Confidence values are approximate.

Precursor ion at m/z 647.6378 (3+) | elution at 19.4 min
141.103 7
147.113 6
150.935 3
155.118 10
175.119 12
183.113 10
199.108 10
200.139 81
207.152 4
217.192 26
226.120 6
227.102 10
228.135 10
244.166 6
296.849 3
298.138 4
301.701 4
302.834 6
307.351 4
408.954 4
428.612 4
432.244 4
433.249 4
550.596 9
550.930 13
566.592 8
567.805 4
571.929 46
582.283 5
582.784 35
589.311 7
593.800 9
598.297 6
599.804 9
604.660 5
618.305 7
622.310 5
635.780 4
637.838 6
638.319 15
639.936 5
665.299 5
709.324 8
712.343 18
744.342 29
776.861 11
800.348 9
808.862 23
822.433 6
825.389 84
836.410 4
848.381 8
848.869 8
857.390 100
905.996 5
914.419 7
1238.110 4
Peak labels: {"y1": 175.119, "a2": 200.139, "b2": 228.135, "internal PEA": 298.138, "y15+++": 571.929, "internal PEASGR": 598.297, "y11++": 665.299, "y13-CH4SO++": 712.343, "y13++": 744.342, "y14-CH4SO++": 776.861, "y14-NH3++": 800.348, "y14++": 808.862, "y15-CH4SO++": 825.389, "y15-H2O++": 848.381, "y15-NH3++": 848.869, "y15++": 857.390, "y7": 914.419}
Best match: NIPEASGRSDQQAQM(+15.99)HR (0.90)
Elemental formula: C76H125N29O29S
Mass error: -0.2 ppm
Cleavages seen: 6 of 16
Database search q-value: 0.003
Protein match: Trinucleotide repeat-containing gene 6A protein (Tnrc6a, Q3UHK8)
Location: 1010-1026
Taxon: Mus musculus
Measured neutral mass: 1939.892 Da
Stretches of unproven order: N1-I2, A5-S6, G7-D10, Q11-H16

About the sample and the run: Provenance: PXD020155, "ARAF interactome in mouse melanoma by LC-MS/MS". Organism of origin: Mus musculus. Experimental condition: strain: NRAS-mutated mouse melanoma cells; material: cultured melanoma cells; medium: HAM F-12 with 10% fetal bovine serum; extract: anti-ARAF immunoprecipitation, on-bead tryptic digest. Digested with trypsin. Mass spectrometer Q Exactive HF-X, fragmentation HCD.